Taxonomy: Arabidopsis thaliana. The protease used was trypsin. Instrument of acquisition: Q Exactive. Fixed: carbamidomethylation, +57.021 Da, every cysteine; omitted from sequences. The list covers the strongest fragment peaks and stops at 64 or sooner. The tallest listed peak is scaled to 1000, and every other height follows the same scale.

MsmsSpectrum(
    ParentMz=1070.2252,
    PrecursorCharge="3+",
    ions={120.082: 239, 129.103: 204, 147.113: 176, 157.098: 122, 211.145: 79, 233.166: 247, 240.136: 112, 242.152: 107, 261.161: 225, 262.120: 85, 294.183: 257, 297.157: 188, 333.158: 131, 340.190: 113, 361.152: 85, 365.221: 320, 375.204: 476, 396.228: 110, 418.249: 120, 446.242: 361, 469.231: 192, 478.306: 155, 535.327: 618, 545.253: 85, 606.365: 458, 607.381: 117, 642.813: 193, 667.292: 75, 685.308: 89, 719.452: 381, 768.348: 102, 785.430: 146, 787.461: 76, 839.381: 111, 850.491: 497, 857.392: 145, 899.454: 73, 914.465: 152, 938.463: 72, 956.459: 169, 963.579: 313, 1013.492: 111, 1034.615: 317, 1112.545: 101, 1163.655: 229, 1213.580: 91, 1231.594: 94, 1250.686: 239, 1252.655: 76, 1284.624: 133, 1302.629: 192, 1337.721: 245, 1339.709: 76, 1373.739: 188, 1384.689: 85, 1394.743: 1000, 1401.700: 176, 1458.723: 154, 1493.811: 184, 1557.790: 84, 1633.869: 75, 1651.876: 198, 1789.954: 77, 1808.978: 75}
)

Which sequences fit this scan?
LFNAPLEESETAVGVGTVGSSEAIMLAGLAFK
Probability: 99%

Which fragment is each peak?
120.082 Imm-F, 129.103 y1-H2O, 147.113 y1, 157.098 VG internal, 211.145 PL internal, 233.166 a2, 242.152 LAG internal, 261.161 b2, 262.120 FN internal, 294.183 y2, 333.158 FNA internal, 340.190 PLE internal, 365.221 y3, 375.204 b3, 396.228 NAPL internal, 418.249 a4, 446.242 b4, 469.231 PLEE internal, 478.306 y4, 535.327 y5, 606.365 y6, 685.308 PLEESE internal, 719.452 y7, 785.430 b7, 850.491 y8, 914.465 b8, 963.579 y9, 1034.615 y10, 1163.655 y11, 1213.580 b11-H2O, 1231.594 b11, 1250.686 y12, 1284.624 b12-H2O, 1302.629 b12, 1337.721 y13, 1394.743 y14, 1401.700 b13, 1458.723 b14, 1493.811 y15, 1557.790 b15, 1633.869 y17-H2O, 1651.876 y17, 1789.954 y19-H2O

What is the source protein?
Glutamate decarboxylase 2 (GAD2, Q42472), residues 106 to 137.

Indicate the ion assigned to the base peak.
The m/z 1394.743 peak is y14, meaning the last 14 residues (GSSEAIMLAGLAFK), charge 1+.